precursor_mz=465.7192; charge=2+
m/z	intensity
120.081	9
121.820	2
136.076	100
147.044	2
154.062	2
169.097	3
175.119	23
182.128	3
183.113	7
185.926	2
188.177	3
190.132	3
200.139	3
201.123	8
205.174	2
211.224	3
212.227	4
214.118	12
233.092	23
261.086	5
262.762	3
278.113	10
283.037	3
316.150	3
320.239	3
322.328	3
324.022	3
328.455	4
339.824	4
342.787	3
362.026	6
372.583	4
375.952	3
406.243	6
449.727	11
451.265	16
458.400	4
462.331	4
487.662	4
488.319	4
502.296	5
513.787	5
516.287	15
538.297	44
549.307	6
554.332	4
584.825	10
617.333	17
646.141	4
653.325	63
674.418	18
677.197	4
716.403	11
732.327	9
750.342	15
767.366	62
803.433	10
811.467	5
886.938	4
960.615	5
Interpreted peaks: imm. Y at 136.076, y1+ at 175.119, b2-NH3+ at 261.086, b2+ at 278.113, y3+ at 451.265, y4+ at 538.297, y5+ at 653.325, y6-NH3+ at 750.342, y6+ at 767.366
Best match: YNDSYLR [firm]
Modifications: none | Molecular formula: C41H59N11O14 | Precursor error: -0.5 ppm | Explained intensity: 53% | Backbone bonds with an ion: 5 of 6 | Observed mass: 929.424 Da | Residues whose order the peaks leave open: Y5-L6

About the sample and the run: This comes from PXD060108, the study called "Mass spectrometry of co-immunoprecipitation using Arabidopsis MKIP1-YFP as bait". The material is from Arabidopsis thaliana. The sample: strain: Col-0; extract: anti-YFP co-immunoprecipitate. The digestion used trypsin. For these measurements the instrument was Q Exactive. Where isotope peaks gave a fragment's charge, it was converted to its singly charged m/z.